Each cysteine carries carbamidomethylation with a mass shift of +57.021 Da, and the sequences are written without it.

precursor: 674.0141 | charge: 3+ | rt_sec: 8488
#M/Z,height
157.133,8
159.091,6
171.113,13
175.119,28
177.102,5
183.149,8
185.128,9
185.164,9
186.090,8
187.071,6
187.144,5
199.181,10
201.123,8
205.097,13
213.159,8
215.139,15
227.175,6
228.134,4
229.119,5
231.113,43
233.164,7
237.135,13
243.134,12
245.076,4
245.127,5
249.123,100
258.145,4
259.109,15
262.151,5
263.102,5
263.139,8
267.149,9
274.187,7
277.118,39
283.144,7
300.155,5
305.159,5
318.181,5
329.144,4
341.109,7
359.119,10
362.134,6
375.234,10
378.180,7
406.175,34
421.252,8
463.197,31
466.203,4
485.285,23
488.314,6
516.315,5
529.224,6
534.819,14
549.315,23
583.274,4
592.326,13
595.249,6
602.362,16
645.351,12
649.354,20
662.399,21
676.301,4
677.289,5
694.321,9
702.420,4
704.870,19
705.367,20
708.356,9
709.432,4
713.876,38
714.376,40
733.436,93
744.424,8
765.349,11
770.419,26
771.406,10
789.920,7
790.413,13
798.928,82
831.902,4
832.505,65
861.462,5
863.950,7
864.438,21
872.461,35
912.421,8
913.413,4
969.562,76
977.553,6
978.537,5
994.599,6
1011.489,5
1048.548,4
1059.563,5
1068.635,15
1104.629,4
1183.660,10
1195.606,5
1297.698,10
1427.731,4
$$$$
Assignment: EFFGLENDVHVAIQFVR
How sure: 0.99
Could also be: -
Theoretical neutral mass: 2019.0214 Da | Precursor error: -0.5 ppm | Share of listed intensity explained: 71% | Backbone bonds with an ion: 15 of 16 | Observed mass: 2019.020 Da | Order taken from the database: E1-F2
Peak labels:
m/z 249.123: a2
m/z 733.436: y6
m/z 798.928: y14++
m/z 969.562: y8
m/z 832.505: y7
m/z 714.376: y12++ M+1
m/z 277.118: b2
m/z 713.876: y12++
m/z 872.461: y15++
m/z 406.175: b3-H2O
m/z 463.197: b4-H2O
m/z 175.119: y1
m/z 770.419: y13++
m/z 485.285: y8++
m/z 549.315: y4
m/z 662.399: y5
m/z 649.354: y11++
m/z 705.367: y12-NH3++
m/z 704.870: y12-H2O++
m/z 215.139: LE-CO internal
m/z 259.109: b2-H2O
m/z 1068.635: y9
m/z 534.819: y9++
m/z 171.113: GL internal
m/z 790.413: y14-NH3++
m/z 205.097: FG internal
m/z 237.135: VH internal
m/z 243.134: LE internal
m/z 1183.660: y10
m/z 1297.698: y11
m/z 359.119: END internal
m/z 185.128: AI internal
m/z 157.133: AI-CO internal
m/z 421.252: y3
m/z 341.109: END-H2O internal
m/z 274.187: y2
m/z 863.950: y15-NH3++
m/z 789.920: y14-H2O++
m/z 177.102: FG-CO internal
m/z 300.155: GLE internal
m/z 318.181: FGL internal
m/z 466.203: NDVH internal
m/z 329.144: NDV internal

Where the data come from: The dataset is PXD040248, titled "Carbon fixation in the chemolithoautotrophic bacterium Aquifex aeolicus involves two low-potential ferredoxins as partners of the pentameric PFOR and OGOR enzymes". Species: Aquifex aeolicus. Proteolysis was carried out with trypsin. Spectra from Q Exactive, fragmentation method HCD.